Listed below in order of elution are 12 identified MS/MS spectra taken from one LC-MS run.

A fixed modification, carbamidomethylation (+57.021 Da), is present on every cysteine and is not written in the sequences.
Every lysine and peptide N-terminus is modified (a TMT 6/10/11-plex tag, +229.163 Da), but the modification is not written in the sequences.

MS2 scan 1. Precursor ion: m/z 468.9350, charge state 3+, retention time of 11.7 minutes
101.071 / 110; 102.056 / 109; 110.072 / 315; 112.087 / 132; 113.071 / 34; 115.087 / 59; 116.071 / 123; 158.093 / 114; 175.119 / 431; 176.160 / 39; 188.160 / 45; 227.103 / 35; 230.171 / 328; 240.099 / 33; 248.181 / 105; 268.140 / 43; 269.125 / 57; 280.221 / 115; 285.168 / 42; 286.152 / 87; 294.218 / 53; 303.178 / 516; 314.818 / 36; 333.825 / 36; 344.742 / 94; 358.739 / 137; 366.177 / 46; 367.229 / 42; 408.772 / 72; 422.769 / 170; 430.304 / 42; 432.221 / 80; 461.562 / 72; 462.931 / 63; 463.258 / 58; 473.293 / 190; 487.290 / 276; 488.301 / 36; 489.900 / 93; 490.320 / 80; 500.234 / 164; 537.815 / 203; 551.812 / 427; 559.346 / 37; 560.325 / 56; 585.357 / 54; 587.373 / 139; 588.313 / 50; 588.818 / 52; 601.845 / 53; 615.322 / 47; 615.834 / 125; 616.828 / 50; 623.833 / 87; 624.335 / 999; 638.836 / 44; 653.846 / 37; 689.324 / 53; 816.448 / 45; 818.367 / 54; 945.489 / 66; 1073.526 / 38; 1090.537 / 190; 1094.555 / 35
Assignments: {"175.119": "y1", "303.178": "y2", "432.221": "y3", "689.324": "y5", "818.367": "y6", "294.218": "b1++", "358.739": "b2++", "422.769": "b3++", "487.290": "b4++", "551.812": "b5++", "158.093": "y1-NH3", "285.168": "y2-H2O", "286.152": "y2-NH3", "462.931": "p-H2O+++", "463.258": "p-NH3+++", "101.071": "Q immonium", "102.056": "E immonium", "112.087": "R-NH3 immonium", "230.171": "tag ion"}
Assignment: KEQEEQR
Probability correct: 0.99

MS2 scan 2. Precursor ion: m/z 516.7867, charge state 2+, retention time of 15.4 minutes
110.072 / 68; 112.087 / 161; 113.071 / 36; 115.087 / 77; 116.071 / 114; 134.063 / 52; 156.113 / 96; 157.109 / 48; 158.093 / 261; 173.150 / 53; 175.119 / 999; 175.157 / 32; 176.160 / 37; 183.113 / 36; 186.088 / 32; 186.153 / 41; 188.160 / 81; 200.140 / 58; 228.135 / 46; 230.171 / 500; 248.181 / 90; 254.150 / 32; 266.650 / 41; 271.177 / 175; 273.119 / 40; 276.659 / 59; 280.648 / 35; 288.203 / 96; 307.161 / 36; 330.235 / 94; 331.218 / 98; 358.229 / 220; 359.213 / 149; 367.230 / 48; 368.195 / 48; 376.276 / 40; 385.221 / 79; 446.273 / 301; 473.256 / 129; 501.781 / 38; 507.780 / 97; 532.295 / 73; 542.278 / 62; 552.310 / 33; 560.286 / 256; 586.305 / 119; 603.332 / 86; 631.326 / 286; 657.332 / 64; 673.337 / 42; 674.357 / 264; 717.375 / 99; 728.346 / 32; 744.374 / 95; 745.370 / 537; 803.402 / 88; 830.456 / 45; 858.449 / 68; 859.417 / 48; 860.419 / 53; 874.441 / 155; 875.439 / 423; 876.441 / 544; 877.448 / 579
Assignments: {"175.119": "y1", "288.203": "y2", "674.357": "y6", "359.213": "b1", "473.256": "b2", "560.286": "b3", "631.326": "b4", "745.370": "b5", "858.449": "b6", "157.109": "y1-H2O", "158.093": "y1-NH3", "271.177": "y2-NH3", "385.221": "y3-NH3", "657.332": "y6-NH3", "542.278": "b3-H2O", "728.346": "b5-NH3", "331.218": "a1", "532.295": "a3", "603.332": "a4", "717.375": "a5", "830.456": "a6", "507.780": "p-H2O++", "186.088": "int(AN)", "200.140": "int(NL-CO)", "228.135": "int(NL)", "273.119": "int(NSA)", "112.087": "R-NH3 immonium", "230.171": "tag ion"}
Assignment: ENSANLR
Probability correct: 0.99

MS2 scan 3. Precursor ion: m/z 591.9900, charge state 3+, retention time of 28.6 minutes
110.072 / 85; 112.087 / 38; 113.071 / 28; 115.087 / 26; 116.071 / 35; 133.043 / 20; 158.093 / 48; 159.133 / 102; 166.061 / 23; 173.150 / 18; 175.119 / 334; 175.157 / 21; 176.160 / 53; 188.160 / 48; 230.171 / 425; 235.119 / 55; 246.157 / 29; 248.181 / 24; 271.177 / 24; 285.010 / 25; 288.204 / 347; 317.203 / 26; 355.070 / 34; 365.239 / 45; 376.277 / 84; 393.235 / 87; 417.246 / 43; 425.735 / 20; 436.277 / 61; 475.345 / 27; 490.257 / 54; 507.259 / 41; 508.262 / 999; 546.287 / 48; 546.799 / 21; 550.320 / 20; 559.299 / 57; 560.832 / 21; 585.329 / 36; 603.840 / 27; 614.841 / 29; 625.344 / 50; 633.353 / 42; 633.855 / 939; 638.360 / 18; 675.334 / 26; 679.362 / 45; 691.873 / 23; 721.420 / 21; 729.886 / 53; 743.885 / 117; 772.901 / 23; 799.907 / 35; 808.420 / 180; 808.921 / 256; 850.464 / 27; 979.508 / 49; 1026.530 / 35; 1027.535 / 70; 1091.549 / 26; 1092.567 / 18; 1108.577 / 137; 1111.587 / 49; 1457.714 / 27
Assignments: {"175.119": "y1", "288.204": "y2", "417.246": "y3", "546.287": "y4", "675.334": "y5", "585.329": "y7++", "633.855": "y8++", "393.235": "b1", "508.262": "b2", "550.320": "b5++", "614.841": "b6++", "679.362": "b7++", "743.885": "b8++", "158.093": "y1-NH3", "271.177": "y2-NH3", "625.344": "y8-NH3++", "365.239": "a1", "235.119": "int(PH)", "721.420": "int(PHKE)", "850.464": "int(PHKEE)", "979.508": "int(PHKEEE)", "110.072": "H immonium", "112.087": "R-NH3 immonium", "230.171": "tag ion"}
Assignment: YDPHKEEELR
Probability correct: 0.99

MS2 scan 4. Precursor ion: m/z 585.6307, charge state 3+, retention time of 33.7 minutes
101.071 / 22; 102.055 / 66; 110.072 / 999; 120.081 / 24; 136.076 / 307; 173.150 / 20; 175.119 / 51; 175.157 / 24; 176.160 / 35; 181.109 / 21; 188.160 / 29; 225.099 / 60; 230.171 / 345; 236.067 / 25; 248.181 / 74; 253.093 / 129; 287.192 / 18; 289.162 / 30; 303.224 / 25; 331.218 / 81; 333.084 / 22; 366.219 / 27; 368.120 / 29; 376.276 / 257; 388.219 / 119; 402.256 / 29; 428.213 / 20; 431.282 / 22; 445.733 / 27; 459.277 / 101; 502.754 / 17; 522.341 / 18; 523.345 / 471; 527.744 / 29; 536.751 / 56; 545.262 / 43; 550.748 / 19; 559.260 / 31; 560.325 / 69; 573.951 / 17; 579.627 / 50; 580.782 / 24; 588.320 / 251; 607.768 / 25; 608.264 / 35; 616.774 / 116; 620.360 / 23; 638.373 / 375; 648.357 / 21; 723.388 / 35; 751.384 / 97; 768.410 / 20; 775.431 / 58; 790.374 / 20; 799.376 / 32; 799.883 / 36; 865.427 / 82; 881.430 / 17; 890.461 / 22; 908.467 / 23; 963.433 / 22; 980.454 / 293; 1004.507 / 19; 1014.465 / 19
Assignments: {"376.276": "y1", "523.345": "y2", "638.373": "y3", "775.431": "y4", "388.219": "y4++", "890.461": "y5", "445.733": "y5++", "1004.507": "y6", "502.754": "y6++", "331.218": "b1", "459.277": "b2", "588.320": "b3", "751.384": "b4", "865.427": "b5", "980.454": "b6", "559.260": "b7++", "616.774": "b8++", "620.360": "y3-H2O", "963.433": "b6-NH3", "550.748": "b7-NH3++", "607.768": "b8-H2O++", "608.264": "b8-NH3++", "303.224": "a1", "431.282": "a2", "560.325": "a3", "723.388": "a4", "579.627": "p-H2O+++", "225.099": "int(DH-CO)", "253.093": "int(DH)", "368.120": "int(DHD)", "101.071": "Q immonium", "102.055": "E immonium", "110.072": "H immonium", "120.081": "F immonium", "136.076": "Y immonium", "230.171": "tag ion"}
Assignment: TQEYNDHDFK
Probability correct: 0.99

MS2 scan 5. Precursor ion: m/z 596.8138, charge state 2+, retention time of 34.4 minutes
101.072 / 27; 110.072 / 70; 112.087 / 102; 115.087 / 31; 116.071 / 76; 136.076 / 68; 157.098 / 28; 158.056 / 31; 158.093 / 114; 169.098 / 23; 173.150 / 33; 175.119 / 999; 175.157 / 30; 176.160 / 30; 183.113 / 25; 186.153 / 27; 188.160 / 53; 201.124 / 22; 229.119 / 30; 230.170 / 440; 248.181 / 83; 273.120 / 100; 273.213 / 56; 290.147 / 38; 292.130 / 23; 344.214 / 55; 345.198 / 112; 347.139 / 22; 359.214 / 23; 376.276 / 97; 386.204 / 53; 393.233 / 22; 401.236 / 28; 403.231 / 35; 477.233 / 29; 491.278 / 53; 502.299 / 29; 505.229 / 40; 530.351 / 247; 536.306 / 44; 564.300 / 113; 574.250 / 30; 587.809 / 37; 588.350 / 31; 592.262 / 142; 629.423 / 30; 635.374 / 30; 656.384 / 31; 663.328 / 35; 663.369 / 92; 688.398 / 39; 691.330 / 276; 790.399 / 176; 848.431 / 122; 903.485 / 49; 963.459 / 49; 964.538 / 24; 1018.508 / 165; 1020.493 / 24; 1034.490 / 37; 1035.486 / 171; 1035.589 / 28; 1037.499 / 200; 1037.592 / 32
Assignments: {"175.119": "y1", "290.147": "y2", "403.231": "y3", "502.299": "y4", "688.398": "y6", "848.431": "y7", "345.198": "b1", "505.229": "b2", "592.262": "b3", "691.330": "b4", "790.399": "b5", "903.485": "b6", "1018.508": "b7", "158.093": "y1-NH3", "273.120": "y2-NH3", "386.204": "y3-NH3", "574.250": "b3-H2O", "477.233": "a2", "587.809": "p-H2O++", "201.124": "int(LD-CO)", "229.119": "int(LD)", "347.139": "int(CSV)", "112.087": "R-NH3 immonium", "230.170": "tag ion"}
Assignment: DCSVVLDR
Probability correct: 0.99
Likely co-fragmented peptide: NGYVPGK, 2+, precursor 596.86. Ions: y1 376.276, b2 401.236, y3 530.351, b3 564.300, y4 629.423, b4 663.369

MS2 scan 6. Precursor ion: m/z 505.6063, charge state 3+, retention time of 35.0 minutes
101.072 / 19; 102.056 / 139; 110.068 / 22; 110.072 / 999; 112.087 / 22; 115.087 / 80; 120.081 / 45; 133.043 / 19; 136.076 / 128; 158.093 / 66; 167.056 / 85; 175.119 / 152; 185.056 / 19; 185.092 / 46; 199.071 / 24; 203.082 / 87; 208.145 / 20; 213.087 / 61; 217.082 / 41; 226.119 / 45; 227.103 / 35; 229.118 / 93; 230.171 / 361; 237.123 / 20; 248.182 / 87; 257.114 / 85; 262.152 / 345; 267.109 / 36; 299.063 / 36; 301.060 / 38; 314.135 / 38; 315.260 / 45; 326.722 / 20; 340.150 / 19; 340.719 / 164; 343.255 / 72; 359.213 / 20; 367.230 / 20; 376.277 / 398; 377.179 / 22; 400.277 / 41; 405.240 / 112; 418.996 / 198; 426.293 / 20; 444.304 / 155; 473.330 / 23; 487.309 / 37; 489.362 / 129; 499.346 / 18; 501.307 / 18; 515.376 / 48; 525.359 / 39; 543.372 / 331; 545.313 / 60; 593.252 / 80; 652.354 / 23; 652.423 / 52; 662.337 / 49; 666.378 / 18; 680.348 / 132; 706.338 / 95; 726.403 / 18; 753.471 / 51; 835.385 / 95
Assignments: {"175.119": "y1", "262.152": "y2", "377.179": "y3", "593.252": "y5", "706.338": "y6", "835.385": "y7", "343.255": "b1", "444.304": "b2", "543.372": "b3", "340.719": "b4++", "405.240": "b5++", "158.093": "y1-NH3", "426.293": "b2-H2O", "525.359": "b3-H2O", "315.260": "a1", "515.376": "a3", "199.071": "int(SE-H2O)", "217.082": "int(SE)", "267.109": "int(HE)", "102.056": "E immonium", "110.072": "H immonium", "112.087": "R-NH3 immonium", "230.171": "tag ion"}
Assignment: ITVHEISEDSR
Probability correct: 0.99

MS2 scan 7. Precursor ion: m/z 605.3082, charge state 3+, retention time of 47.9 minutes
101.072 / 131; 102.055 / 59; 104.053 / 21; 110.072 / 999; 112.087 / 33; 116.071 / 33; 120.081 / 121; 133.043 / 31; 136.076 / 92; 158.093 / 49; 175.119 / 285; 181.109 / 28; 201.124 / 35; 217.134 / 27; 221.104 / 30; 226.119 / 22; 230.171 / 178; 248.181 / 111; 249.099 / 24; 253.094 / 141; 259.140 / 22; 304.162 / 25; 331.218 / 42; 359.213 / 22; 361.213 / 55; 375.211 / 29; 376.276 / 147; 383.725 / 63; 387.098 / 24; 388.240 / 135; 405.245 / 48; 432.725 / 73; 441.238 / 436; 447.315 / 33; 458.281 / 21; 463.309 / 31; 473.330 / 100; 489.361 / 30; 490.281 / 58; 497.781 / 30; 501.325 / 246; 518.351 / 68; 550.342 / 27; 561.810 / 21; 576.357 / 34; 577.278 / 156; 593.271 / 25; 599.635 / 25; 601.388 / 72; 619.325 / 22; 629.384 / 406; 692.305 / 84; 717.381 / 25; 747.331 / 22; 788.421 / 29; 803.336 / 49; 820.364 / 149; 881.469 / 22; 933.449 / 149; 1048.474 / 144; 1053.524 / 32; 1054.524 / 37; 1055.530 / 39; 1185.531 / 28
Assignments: {"175.119": "y1", "304.162": "y2", "577.278": "y4", "692.305": "y5", "820.364": "y6", "933.449": "y7", "1048.474": "y8", "1185.531": "y9", "593.271": "y9++", "331.218": "b1", "388.240": "b2", "501.325": "b3", "629.384": "b4", "383.725": "b5++", "881.469": "b6", "441.238": "b6++", "497.781": "b7++", "561.810": "b8++", "619.325": "b9++", "158.093": "y1-NH3", "803.336": "y6-NH3", "375.211": "b5-NH3++", "432.725": "b6-NH3++", "473.330": "a3", "601.388": "a4", "599.635": "p-NH3+++", "253.094": "int(HD)", "101.072": "Q immonium", "102.055": "E immonium", "110.072": "H immonium", "112.087": "R-NH3 immonium", "133.043": "C(cam) immonium", "230.171": "tag ion"}
Assignment: TGLQHDIQDCLER
Probability correct: 0.99

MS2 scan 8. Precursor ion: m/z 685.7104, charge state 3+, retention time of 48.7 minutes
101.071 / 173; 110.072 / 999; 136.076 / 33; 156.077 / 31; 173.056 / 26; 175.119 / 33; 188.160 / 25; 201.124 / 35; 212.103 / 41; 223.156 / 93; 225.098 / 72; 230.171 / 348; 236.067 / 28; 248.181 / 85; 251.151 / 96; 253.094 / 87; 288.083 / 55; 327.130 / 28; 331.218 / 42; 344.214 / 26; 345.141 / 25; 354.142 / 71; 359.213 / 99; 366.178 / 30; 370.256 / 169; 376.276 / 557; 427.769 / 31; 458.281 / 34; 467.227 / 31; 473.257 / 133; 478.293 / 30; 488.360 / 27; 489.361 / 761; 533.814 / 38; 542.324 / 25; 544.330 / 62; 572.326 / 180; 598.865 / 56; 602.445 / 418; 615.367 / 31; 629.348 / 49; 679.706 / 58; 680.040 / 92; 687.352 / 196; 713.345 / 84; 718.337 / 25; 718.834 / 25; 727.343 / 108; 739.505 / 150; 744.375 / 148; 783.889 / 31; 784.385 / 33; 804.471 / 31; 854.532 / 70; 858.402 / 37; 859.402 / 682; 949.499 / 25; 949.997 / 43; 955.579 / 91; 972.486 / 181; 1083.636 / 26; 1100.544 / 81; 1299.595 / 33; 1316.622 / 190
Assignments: {"376.276": "y1", "489.361": "y2", "602.445": "y3", "739.505": "y4", "370.256": "y4++", "854.532": "y5", "427.769": "y5++", "955.579": "y6", "478.293": "y6++", "1083.636": "y7", "542.324": "y7++", "598.865": "y8++", "359.213": "b1", "473.257": "b2", "572.326": "b3", "629.348": "b4", "744.375": "b5", "859.402": "b6", "972.486": "b7", "1100.544": "b8", "1316.622": "b10", "727.343": "b11++", "783.889": "b12++", "533.814": "y7-NH3++", "1299.595": "b10-NH3", "718.337": "b11-H2O++", "718.834": "b11-NH3++", "331.218": "a1", "544.330": "a3", "679.706": "p-H2O+++", "680.040": "p-NH3+++", "173.056": "int(GD)", "223.156": "int(HL-CO)", "225.098": "int(DH-CO)", "251.151": "int(HL)", "253.094": "int(DH)", "288.083": "int(GDD)", "327.130": "int(QTD-H2O)", "345.141": "int(QTD)", "354.142": "int(TDH)", "366.178": "int(DHL)", "467.227": "int(TDHL)", "101.071": "Q immonium", "110.072": "H immonium", "230.171": "tag ion", "784.385": "b12++ 13C"}
Assignment: ENVGDDIQTDHLIK
Probability correct: 0.99

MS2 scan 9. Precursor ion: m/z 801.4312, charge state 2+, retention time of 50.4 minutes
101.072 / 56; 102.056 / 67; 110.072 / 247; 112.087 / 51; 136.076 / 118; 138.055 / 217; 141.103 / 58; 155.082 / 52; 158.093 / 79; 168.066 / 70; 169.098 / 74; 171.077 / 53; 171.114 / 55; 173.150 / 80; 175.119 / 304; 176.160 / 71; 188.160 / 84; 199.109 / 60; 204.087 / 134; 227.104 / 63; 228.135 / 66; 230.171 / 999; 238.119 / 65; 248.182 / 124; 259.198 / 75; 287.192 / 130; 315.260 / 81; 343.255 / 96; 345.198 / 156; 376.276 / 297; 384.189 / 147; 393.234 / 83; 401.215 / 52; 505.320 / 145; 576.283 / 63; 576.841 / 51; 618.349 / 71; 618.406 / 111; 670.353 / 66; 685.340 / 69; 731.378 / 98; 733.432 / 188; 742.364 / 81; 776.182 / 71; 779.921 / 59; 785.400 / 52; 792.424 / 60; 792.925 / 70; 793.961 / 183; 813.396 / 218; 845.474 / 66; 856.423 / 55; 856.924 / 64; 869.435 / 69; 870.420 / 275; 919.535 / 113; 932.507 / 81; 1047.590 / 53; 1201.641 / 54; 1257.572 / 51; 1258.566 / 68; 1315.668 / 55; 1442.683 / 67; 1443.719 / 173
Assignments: {"175.119": "y1", "401.215": "y3", "670.353": "y6", "1315.668": "y12", "287.192": "b1", "618.349": "b4", "845.474": "b6", "932.507": "b7", "1201.641": "b10", "158.093": "y1-NH3", "384.189": "y3-NH3", "259.198": "a1", "792.424": "p-H2O++", "102.056": "E immonium", "112.087": "R-NH3 immonium", "230.171": "tag ion", "792.925": "p-H2O++ 13C"}
Assignment: GPFSLNSPATPER
Probability correct: 0.99

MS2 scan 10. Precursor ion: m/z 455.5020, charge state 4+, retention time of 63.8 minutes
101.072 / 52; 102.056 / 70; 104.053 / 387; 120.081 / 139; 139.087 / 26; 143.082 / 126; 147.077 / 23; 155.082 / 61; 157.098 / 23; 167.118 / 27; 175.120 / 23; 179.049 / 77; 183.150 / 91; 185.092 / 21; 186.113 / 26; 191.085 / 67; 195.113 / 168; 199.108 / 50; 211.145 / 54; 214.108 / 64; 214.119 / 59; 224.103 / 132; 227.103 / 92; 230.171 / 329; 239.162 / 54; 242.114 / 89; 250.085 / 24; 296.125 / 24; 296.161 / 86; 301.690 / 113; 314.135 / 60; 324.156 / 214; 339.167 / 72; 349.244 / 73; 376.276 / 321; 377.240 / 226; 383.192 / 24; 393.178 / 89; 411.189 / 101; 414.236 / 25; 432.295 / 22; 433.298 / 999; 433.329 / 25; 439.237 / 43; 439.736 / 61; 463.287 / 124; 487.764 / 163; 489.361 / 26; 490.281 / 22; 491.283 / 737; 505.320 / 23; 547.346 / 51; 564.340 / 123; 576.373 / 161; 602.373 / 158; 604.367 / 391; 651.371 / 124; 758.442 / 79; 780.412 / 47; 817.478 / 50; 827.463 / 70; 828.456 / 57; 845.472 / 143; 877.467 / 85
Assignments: {"376.276": "y1", "433.298": "y2", "564.340": "y3", "651.371": "y4", "780.412": "y5", "877.467": "y6", "439.237": "y6++", "487.764": "y7++", "377.240": "b1", "491.283": "b2", "604.367": "b3", "758.442": "b5", "845.472": "b6", "827.463": "b6-H2O", "349.244": "a1", "463.287": "a2", "576.373": "a3", "817.478": "a6", "155.082": "int(PG)", "157.098": "int(SP-CO)", "167.118": "int(PP-CO)", "183.150": "int(LP-CO)", "185.092": "int(SP)", "195.113": "int(PP)", "199.108": "int(PE-CO)", "211.145": "int(LP)", "224.103": "int(PGS-H2O)", "227.103": "int(PE)", "242.114": "int(PGS)", "296.125": "int(PES-H2O)", "314.135": "int(PES)", "324.156": "int(PPE)", "339.167": "int(PGSP)", "411.189": "int(SPPE)", "102.056": "E immonium", "104.053": "M immonium", "120.081": "F immonium", "230.171": "tag ion"}
Assignment: FNLPGSPPESMGK
Probability correct: 0.99

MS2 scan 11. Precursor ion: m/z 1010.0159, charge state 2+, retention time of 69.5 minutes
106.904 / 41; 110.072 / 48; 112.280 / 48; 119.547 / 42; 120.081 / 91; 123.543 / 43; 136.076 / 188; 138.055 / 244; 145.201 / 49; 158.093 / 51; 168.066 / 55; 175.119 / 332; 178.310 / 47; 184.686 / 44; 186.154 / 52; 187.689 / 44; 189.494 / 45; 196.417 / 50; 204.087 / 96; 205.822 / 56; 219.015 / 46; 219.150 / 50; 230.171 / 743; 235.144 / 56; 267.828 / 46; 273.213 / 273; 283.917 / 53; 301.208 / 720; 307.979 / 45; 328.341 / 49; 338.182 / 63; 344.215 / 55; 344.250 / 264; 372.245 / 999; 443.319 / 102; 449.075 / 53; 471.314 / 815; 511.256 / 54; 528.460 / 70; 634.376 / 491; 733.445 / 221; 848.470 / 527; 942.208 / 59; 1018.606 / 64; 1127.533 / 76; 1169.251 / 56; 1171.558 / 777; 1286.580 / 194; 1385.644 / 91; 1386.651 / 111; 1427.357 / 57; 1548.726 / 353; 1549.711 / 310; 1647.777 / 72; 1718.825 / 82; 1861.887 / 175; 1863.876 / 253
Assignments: {"175.119": "y1", "338.182": "y2", "1171.558": "y10", "1286.580": "y11", "1385.644": "y12", "1548.726": "y13", "1647.777": "y14", "1718.825": "y15", "301.208": "b1", "372.245": "b2", "471.314": "b3", "634.376": "b4", "733.445": "b5", "848.470": "b6", "158.093": "y1-NH3", "273.213": "a1", "344.250": "a2", "443.319": "a3", "511.256": "int(LSFY)", "120.081": "F immonium", "136.076": "Y immonium", "230.171": "tag ion", "1386.651": "y12 13C"}
Assignment: AAVYVDCPAGTLSFYR
Probability correct: 0.99

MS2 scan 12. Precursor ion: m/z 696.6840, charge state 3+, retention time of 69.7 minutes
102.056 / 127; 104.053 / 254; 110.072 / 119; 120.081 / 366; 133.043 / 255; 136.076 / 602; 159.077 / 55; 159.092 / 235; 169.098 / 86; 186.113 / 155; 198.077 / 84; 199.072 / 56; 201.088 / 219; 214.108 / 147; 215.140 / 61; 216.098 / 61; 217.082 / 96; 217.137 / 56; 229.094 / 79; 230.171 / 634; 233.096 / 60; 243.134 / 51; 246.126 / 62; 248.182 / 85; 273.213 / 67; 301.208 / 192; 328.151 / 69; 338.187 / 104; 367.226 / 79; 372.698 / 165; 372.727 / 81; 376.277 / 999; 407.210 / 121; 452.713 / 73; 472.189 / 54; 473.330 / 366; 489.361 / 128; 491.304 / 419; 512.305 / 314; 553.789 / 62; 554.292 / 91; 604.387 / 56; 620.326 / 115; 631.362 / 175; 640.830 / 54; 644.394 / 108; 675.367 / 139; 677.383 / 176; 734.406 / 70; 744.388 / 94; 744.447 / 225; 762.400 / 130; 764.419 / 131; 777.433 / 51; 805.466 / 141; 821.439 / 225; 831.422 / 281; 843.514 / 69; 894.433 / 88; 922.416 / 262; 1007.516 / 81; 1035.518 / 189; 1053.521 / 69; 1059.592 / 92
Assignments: {"376.277": "y1", "491.304": "y2", "677.383": "y3", "764.419": "y4", "821.439": "y5", "1053.521": "y7", "301.208": "b1", "512.305": "b3", "675.367": "b4", "762.400": "b5", "1035.518": "b7", "744.388": "b5-H2O", "273.213": "a1", "734.406": "a5", "1007.516": "a7", "159.077": "int(TG)", "233.096": "int(MT)", "104.053": "M immonium", "133.043": "C(cam) immonium", "136.076": "Y immonium", "159.092": "W immonium", "230.171": "tag ion"}
Assignment: APNYSCIMTGSWDK
Probability correct: 0.99
Likely co-fragmented peptide: TVGSGIVSEIEA, 2+, precursor 695.89. Ions: b5 631.362, b6 744.447, b7 843.514, b9 1059.592

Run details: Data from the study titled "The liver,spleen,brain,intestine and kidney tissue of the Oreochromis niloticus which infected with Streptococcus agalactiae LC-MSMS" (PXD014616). organism=Oreochromis niloticus niloticus. Sample details: fraction: 5. Peptides were generated by digestion with trypsin. MS2 spectra: HCD, acquired on Q Exactive.